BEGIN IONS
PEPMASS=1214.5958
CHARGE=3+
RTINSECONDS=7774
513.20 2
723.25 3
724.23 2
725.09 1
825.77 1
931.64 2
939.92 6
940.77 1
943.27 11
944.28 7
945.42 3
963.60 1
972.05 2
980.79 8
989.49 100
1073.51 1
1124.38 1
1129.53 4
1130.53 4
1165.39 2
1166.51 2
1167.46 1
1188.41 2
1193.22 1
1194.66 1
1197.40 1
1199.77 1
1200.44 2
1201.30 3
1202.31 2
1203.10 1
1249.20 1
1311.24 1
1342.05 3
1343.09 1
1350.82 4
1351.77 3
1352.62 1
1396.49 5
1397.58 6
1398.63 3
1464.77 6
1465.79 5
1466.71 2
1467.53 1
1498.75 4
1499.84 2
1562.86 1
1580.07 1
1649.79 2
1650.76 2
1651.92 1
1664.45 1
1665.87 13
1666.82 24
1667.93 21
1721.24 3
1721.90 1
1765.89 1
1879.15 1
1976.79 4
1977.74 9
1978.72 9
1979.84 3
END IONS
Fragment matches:
mz,ion
943.27,y9
944.28,y9 isotope
989.49,b16++
1129.53,y10
1396.49,y13
1464.77,b11
1465.79,b11 isotope
1649.79,b13
1650.76,b13 isotope
1665.87,y16
1976.79,b16
Likeliest peptide: [TMT6plex]-LFATEATSDWLNANNVPATPVAWPSQEGQNPS
Assignment confidence: fairly high, 90%
Chemical formula: C159[13C]4H242N41[15N]O53
Precursor mass error: +0.5 ppm
Intensity explained: 49%
Bonds covered: 6 of 31
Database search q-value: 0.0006
Protein's organism: Mus musculus
Measured neutral mass: 3640.766 Da

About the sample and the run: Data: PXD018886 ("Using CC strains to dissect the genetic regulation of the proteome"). Organism of origin: Mus musculus. Conditions of this sample: material: liver; strain: Collaborative Cross inbred strains (mixed); mixed: 10 Collaborative Cross mice of both sexes plus pooled reference channel. Peptides were generated by digestion with trypsin. These are CID spectra acquired on Orbitrap Fusion Lumos. Fragment tolerance: 0.5 m/z.